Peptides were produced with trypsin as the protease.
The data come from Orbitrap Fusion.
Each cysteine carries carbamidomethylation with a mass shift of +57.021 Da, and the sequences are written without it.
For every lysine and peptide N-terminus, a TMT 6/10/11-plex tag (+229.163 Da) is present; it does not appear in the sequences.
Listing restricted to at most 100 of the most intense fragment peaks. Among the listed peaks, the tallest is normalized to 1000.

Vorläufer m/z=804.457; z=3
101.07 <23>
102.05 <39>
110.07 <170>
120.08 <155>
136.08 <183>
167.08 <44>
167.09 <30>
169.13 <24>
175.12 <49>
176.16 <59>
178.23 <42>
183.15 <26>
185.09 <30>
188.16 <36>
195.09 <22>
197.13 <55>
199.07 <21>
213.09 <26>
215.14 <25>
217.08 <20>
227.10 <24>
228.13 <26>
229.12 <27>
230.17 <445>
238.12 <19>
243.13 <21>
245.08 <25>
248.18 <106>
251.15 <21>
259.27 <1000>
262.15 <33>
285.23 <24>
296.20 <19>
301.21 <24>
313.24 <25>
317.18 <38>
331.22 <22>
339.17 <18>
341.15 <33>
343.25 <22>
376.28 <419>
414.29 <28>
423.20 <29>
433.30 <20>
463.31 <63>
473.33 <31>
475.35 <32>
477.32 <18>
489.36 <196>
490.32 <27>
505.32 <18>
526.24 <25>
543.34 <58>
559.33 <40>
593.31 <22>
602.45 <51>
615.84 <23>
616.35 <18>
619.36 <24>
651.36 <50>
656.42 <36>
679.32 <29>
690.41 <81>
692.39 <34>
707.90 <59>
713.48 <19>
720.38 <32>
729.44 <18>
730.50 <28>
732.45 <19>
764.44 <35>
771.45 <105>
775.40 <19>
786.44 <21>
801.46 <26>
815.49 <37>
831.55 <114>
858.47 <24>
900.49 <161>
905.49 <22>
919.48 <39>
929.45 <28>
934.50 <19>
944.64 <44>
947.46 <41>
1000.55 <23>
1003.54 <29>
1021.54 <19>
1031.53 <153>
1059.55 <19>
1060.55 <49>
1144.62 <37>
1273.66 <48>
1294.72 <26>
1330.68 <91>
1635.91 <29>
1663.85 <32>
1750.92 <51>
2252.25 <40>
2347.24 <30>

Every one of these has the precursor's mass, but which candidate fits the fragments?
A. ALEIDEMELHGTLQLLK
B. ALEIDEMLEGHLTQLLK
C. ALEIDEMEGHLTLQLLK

B

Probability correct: 99%
Marked peaks: imm(Q) at 101.07 | imm(E) at 102.05 | imm(H) at 110.07 | tag ion at 230.17 | b1 at 301.21 | y1 at 376.28 | b2 at 414.29 | y2 at 489.36 | b3 at 543.34 | y3 at 602.45 | b4 at 656.42 | y4-NH3 at 713.48 | y4 at 730.50 | b5 at 771.45 | y5 at 831.55 | b6 at 900.49 | y6 at 944.64 | a7 at 1003.54 | b7 at 1031.53 | b8 at 1144.62 | b9 at 1273.66 | b10 at 1330.68 | b13-H2O at 1663.85